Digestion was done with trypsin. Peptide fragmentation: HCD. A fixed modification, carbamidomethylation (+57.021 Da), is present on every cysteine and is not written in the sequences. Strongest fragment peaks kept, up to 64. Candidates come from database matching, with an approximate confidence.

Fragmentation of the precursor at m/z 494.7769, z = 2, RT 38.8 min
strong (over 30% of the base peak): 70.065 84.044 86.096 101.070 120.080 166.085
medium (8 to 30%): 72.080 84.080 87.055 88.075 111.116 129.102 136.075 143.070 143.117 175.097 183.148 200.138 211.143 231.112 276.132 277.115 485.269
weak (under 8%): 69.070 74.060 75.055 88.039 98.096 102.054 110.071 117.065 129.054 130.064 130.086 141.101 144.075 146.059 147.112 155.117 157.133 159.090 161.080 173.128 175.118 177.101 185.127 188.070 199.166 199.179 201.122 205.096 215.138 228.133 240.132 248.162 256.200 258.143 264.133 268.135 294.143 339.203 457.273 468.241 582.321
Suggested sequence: KENIPLQF, 0.98
Modified residues: none
Molecular formula: C46H73N11O13
Calculated monoisotopic mass: 987.5389 Da
Error: +0.3 ppm
Share of listed intensity explained: 68%
Bond coverage: 5 of 7
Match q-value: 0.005
Termini: one end was not made by the enzyme
Residues whose order the peaks leave open: K1-E2, N3-I4
Assigned peaks: immonium P (70.065), immonium E-H2O (84.044), immonium K-NH3 (84.080), immonium L/I (86.096), immonium N (87.055), immonium Q (101.070), immonium E (102.054), immonium F (120.080), y1+ (166.085), int. IP-CO (183.148), int. NI-CO (200.138), int. IP (211.143), int. NI (228.133), b2-H2O+ (240.132), b2+ (258.143), y2-H2O+ (276.132), y2-NH3+ (277.115), y2+ (294.143), b6-H2O++ (339.203), a4+ (457.273), b4-NH3+ (468.241), b4+ (485.269), b5+ (582.321)